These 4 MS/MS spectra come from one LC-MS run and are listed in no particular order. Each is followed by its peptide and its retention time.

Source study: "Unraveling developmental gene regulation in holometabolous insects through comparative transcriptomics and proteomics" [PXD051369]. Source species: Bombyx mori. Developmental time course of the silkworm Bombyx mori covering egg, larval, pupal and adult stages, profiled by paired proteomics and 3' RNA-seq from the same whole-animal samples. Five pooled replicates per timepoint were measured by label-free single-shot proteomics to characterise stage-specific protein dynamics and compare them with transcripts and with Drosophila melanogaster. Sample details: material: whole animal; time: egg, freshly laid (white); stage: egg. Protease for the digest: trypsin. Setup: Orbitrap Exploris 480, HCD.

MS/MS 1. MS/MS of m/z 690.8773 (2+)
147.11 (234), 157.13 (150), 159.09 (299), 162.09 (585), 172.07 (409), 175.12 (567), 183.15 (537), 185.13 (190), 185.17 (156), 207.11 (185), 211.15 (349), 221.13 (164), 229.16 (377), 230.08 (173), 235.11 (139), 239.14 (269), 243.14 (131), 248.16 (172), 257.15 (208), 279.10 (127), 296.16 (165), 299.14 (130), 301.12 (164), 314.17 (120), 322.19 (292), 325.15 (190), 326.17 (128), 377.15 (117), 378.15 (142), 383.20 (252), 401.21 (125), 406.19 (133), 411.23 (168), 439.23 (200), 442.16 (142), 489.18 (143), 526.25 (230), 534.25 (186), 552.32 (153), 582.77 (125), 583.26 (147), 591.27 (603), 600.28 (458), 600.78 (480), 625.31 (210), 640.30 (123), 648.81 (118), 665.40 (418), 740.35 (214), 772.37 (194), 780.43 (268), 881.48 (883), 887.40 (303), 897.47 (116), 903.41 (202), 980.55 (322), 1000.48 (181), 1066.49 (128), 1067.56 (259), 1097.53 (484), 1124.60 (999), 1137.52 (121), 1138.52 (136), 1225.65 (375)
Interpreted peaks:
175.12,y1
229.16,a2
239.14,b2-18
257.15,b2
296.16,b3-18
314.17,b3
383.20,b4-18
401.21,b4
439.23,y3
552.32,y4
665.40,y5
780.43,y6
881.48,y7
980.55,y8
1124.60,y10
1225.65,y11
Candidate: [Acetyl]-LTGSVTDLITYR 0.85; alternatively something unlisted 0.15
Recorded at 105.9 min

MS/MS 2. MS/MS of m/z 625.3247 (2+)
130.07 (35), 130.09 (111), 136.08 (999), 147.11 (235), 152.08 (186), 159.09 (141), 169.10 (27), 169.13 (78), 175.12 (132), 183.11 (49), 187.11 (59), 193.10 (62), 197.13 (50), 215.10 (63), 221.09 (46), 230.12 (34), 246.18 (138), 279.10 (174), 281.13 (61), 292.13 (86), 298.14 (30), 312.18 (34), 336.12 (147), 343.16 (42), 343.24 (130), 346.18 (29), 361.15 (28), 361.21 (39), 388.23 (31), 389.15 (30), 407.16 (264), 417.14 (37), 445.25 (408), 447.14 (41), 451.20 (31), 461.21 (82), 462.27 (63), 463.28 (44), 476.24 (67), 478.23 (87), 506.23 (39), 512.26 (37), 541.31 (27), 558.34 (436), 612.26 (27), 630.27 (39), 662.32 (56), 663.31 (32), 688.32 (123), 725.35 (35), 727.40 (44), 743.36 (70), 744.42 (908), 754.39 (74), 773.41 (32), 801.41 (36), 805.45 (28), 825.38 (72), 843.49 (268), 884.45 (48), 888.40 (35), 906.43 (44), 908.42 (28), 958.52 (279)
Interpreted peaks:
136.08,imm Y
159.09,imm W
175.12,y1
187.11,internal DV-28
193.10,internal GY-28
215.10,internal DV
221.09,internal GY
279.10,internal YD
292.13,b3
336.12,internal GYD
388.23,y3
389.15,b4-18
407.16,b4
445.25,y4
478.23,a5
506.23,b5
541.31,y5-17
558.34,y5
727.40,y6-17
744.42,y6
843.49,y7
958.52,y8
Candidate: AGYDVWLGNVR 0.99
Recorded at 90.4 min

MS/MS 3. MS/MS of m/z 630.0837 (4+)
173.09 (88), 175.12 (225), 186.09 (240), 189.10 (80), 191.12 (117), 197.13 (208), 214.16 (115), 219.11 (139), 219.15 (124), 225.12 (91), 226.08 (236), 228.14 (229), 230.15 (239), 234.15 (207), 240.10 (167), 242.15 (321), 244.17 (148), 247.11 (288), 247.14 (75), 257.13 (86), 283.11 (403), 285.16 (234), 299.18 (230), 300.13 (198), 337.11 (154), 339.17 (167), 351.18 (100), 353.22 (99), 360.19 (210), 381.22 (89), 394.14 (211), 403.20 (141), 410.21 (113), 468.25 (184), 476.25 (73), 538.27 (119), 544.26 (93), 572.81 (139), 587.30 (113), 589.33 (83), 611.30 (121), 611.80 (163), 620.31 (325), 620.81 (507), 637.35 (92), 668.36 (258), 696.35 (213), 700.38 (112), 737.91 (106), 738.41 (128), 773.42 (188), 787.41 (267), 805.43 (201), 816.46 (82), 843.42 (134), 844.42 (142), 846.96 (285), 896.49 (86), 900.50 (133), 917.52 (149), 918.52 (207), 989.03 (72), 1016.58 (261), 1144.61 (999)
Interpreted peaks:
234.15,y2
283.11,b3-17
285.16,internal NAV
299.18,internal INA
300.13,b3
381.22,y3
468.25,y4
572.81,y10^2
668.36,y6
737.91,y13^2
738.41,y13^2 13C
773.42,y14^2
787.41,y7-18
805.43,y7
846.96,y15^2
896.49,y16^2
900.50,y8-18
918.52,y8
989.03,y18^2
1144.61,y10
Candidate: GNQQINAVFATTKPEIHSLSFSK 0.99
Recorded at 89.7 min

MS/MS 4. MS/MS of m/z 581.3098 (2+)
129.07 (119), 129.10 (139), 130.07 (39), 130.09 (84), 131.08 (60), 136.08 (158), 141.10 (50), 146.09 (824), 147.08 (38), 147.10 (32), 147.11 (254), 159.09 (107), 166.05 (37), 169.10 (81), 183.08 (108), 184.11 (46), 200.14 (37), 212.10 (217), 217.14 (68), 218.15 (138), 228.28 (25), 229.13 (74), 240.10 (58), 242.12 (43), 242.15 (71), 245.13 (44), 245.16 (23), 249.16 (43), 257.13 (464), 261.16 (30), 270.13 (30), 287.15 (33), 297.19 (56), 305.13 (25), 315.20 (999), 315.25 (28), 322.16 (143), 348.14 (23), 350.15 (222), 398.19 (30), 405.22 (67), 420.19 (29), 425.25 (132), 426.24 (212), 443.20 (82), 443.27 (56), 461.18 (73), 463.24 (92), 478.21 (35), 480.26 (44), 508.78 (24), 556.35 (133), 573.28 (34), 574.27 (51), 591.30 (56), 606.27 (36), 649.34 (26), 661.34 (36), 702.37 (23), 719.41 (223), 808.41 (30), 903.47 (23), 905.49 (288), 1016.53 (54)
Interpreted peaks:
129.07,b1
129.10,y1-18
130.09,y1-17
136.08,imm Y
141.10,internal PA-28
147.11,y1
159.09,imm W
169.10,internal PA
200.14,y2-18
218.15,y2
229.13,a2
240.10,b2-17
242.15,internal LQ
257.13,b2
297.19,y3-18
315.20,y3
322.16,internal WY-28
350.15,internal WY
405.22,internal YLQ
425.25,y4-18
426.24,y4-17
443.27,y4
463.24,internal WYL
478.21,internal QWY
556.35,y5
591.30,internal QWYL
606.27,b4
719.41,y6
905.49,y7
1016.53,y8-17
Candidate: [Carbamidomethyl]-AQWYLQPAK 0.90
Recorded at 71.5 min